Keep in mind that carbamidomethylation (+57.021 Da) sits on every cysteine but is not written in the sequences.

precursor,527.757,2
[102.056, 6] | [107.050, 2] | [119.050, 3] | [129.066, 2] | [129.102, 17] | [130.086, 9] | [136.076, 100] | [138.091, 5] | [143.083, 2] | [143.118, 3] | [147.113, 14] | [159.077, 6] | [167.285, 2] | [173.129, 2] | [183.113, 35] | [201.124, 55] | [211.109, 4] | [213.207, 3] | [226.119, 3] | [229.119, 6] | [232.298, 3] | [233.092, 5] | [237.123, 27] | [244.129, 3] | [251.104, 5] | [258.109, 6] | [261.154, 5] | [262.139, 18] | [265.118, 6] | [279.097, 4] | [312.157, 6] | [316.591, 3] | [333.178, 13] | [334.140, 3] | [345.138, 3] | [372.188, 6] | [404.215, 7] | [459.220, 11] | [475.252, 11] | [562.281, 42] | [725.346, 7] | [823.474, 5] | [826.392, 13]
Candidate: EVTYSAAADK
Confidence: near certain
Could also be: n/a
Modified residues: none
Chemical formula: C45H71N11O18
Theoretical neutral mass: 1053.4979 Da
Explained intensity: 79%
Bond coverage: 8 of 9
Source protein: Formate--tetrahydrofolate ligase (fhs, S6A2T9)
Protein positions: 420-429
Residues the ladder does not order: E1-V2
Identified fragments: 102.056: a1, 129.102: y1-H2O, 130.086: y1-NH3, 136.076: imm(Y), 143.083: internal-AA, 147.113: y1, 159.077: internal-SA, 201.124: a2, 211.109: b2-H2O, 229.119: b2, 233.092: internal-YS-H2O, 237.123: internal-TY-CO, 244.129: y2-H2O, 251.104: internal-YS, 258.109: internal-AAD, 262.139: y2, 265.118: internal-TY, 312.157: b3-H2O, 333.178: y3, 404.215: y4, 475.252: y5, 562.281: y6, 725.346: y7, 826.392: y8

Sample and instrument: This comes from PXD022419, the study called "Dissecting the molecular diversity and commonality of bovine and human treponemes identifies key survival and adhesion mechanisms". Peptides were produced with trypsin as the protease. The spectra were recorded on Q Exactive.